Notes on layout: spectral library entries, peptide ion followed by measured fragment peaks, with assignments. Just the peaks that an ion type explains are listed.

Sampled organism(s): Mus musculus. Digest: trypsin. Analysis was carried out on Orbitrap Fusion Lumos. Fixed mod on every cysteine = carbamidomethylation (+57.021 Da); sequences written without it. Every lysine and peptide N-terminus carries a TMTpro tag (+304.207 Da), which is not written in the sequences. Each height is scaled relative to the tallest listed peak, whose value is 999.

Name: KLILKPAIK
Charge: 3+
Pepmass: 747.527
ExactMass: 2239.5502
peakList:
  305.2152: 460  # tag ion
  417.2994: 105  # b2-NH3++
  425.8066: 67  # b2++
  451.3213: 554  # y1
  482.3496: 103  # b3++
  564.4090: 214  # y2
  574.3887: 48  # y5-NH3++
  635.4468: 94  # y3
  709.5268: 64  # a1
  714.4927: 62  # y4-H2O
  732.4962: 999  # y4
  737.5240: 304  # b1
  755.0422: 337  # b5++
  839.0808: 139  # b7++
  850.6083: 267  # b2
  895.6402: 65  # b8++
  935.6891: 84  # a3
  963.6868: 325  # b3
  1048.7853: 59  # a4
  1076.7788: 279  # b4
  1164.8077: 112  # y5
Match confidence: 99%

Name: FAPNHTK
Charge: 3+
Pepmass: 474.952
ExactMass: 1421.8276
peakList:
  110.0718: 999  # Imm-H
  120.0816: 37  # Imm-F
  184.1107: 11  # internal PN-CO
  212.1044: 41  # internal PN
  239.1155: 37  # internal HT
  252.1119: 15  # internal NH
  305.2164: 116  # tag ion
  336.2127: 63  # y3-H2O++
  345.2186: 42  # y3++
  349.1633: 27  # internal PNH
  424.2920: 85  # a1
  436.2417: 25  # b5++
  441.7606: 19  # y5-H2O++
  442.2557: 46  # y5-NH3++
  451.3239: 249  # y1
  452.2832: 383  # b1
  495.3305: 65  # a2
  523.3223: 584  # b2
  534.3567: 32  # y2-H2O
  552.3708: 323  # y2
  620.3757: 20  # b3
  689.4280: 65  # y3
  706.4235: 87  # a4
  734.4203: 256  # b4
  786.4510: 13  # y4-NH3
  803.4687: 17  # y4
  883.4971: 19  # y5-NH3
  900.5273: 29  # y5
Match confidence: 99%

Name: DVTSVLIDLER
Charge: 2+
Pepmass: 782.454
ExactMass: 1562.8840
peakList:
  112.0871: 42  # Imm-R-NH3
  158.0929: 68  # y1-NH3
  175.1197: 643  # y1
  183.1125: 26  # internal VT-H2O
  201.1241: 47  # internal VT
  215.1404: 40  # internal LE-CO
  229.1194: 33  # internal ID
  243.1357: 46  # internal LE
  270.1461: 73  # internal VTS-H2O
  287.1358: 56  # y2-NH3
  288.1550: 27  # internal VTS
  300.1919: 26  # internal SVL
  304.1615: 51  # y2
  305.2146: 67  # tag ion
  342.2047: 86  # internal LID
  400.2197: 48  # y3-NH3
  401.2375: 35  # internal TSVL
  417.2477: 999  # y3
  420.2444: 288  # b1
  491.3165: 34  # a2
  515.2501: 83  # y4-NH3
  519.3113: 98  # b2
  532.2723: 103  # y4
  620.3616: 85  # b3
  645.3649: 91  # y5
  689.3809: 138  # b4-H2O
  707.3921: 254  # b4
  741.4200: 27  # y6-NH3
  758.4447: 100  # y6
  773.4430: 33  # parent-H2O++
  788.4539: 119  # b5-H2O
  806.4598: 316  # b5
  857.5122: 65  # y7
  919.5497: 232  # b6
  944.5408: 97  # y8
  1032.6288: 46  # b7
  1045.5991: 119  # y9
  1126.6532: 44  # y10-H2O
  1144.6610: 645  # y10
  1147.6567: 122  # b8
  1389.7712: 76  # b10
Match confidence: 99%

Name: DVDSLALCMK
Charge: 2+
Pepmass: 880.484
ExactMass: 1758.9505
peakList:
  305.2163: 408  # tag ion
  420.2454: 824  # b1
  451.3185: 999  # y1
  519.3141: 214  # b2
  582.3561: 331  # y2
  634.3407: 818  # b3
  721.3712: 764  # b4
  742.3951: 590  # y3
  806.4638: 328  # a5
  816.4496: 297  # b5-H2O
  834.4587: 830  # b5
  855.4883: 208  # y4
  905.4972: 939  # b6
  926.5139: 266  # y5
  1018.5837: 399  # b7
Match confidence: 99%

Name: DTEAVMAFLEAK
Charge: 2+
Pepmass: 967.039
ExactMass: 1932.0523
peakList:
  305.2153: 313  # tag ion
  420.2440: 510  # b1
  451.3225: 561  # y1
  522.3591: 638  # y2
  650.3336: 649  # b3
  721.3694: 964  # b4
  748.4238: 166  # y11-H2O++
  764.4863: 196  # y4
  820.4352: 999  # b5
  951.4763: 386  # b6
  1022.5283: 432  # b7
  1169.5975: 264  # b8
Match confidence: 99%